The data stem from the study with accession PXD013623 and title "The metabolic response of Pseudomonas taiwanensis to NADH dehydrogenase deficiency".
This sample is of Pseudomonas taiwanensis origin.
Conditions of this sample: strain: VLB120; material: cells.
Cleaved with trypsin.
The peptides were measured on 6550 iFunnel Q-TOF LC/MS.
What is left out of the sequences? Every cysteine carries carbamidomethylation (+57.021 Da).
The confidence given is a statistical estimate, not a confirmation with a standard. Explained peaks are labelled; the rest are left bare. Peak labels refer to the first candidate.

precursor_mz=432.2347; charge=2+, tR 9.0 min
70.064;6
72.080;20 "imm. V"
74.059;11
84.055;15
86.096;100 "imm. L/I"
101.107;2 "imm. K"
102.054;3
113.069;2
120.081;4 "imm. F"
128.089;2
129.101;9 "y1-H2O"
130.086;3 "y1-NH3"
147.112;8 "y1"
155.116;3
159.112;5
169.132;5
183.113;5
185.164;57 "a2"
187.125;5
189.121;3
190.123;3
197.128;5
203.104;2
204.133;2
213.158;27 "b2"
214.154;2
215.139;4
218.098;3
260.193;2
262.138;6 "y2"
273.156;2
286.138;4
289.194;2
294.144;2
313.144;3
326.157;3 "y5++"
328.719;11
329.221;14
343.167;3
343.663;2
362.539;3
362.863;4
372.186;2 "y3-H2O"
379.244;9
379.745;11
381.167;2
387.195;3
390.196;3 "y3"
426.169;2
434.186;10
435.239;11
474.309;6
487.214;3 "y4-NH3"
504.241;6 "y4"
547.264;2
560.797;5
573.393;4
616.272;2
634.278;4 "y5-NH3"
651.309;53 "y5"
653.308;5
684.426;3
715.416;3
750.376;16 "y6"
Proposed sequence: IVFNQDK [confident]
PTMs: none
Chemical formula: C39H62N10O12
Monoisotopic mass: 862.4549 Da
Intensity explained: 60%
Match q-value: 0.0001
Observed mass: 862.455 Da
Stretches of unproven order: none